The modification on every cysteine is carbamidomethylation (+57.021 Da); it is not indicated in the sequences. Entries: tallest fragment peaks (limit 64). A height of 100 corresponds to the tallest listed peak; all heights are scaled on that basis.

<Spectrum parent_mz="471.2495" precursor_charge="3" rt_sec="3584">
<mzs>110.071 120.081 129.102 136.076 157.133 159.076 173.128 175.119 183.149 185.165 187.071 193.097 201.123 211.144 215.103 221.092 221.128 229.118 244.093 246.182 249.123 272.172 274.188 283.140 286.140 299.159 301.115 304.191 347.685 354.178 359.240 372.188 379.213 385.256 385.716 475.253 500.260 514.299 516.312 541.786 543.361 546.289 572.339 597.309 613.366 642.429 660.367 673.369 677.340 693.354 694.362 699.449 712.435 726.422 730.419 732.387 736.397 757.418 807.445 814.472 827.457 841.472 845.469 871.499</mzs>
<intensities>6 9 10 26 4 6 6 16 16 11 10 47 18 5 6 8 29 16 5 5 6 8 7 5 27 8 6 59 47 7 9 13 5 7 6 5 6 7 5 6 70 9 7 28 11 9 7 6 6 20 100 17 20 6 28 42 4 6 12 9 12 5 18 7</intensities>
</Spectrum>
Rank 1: GYVDAVIPPSHTR, probability 99%
Modifications: none; Chemical formula: C63H98N18O19; Monoisotopic mass: 1410.7256 Da; Error: +0.8 ppm; Explained intensity: 35%; Bonds covered: 6 of 12; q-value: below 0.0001; Protein: Biotin-dependent acetyl-/propionyl-coenzyme A carboxylase beta5 subunit (accD5, P9WQH7); Location: 509-521; Taxon: Mycobacterium tuberculosis; Neutral mass: 1410.727 Da; Residues the ladder does not order: G1-Y2, V3-V6, S10-T12
Peak labels: 694.36: y6; 193.10: a2; 347.69: y6++; 597.31: y5; 286.14: int(VDA); 136.08: imm Y; 175.12: y1; 807.45: y7; 299.16: y5++; 221.09: b2; 110.07: imm H; 677.34: y6-NH3; 500.26: y4
Likely interfering peptide: AGDGVAILAR, 2+, precursor 471.77. Ions: 244.09: b3; 301.12: b4; 359.24: y3; 543.36: y5; 642.43: y6; 699.45: y7; 814.47: y8; 871.50: y9

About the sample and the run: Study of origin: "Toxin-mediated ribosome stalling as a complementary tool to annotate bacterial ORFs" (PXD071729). Species of origin: Mycobacterium tuberculosis H37Rv. Proteins were proteolysed with trypsin. The data come from Orbitrap Eclipse.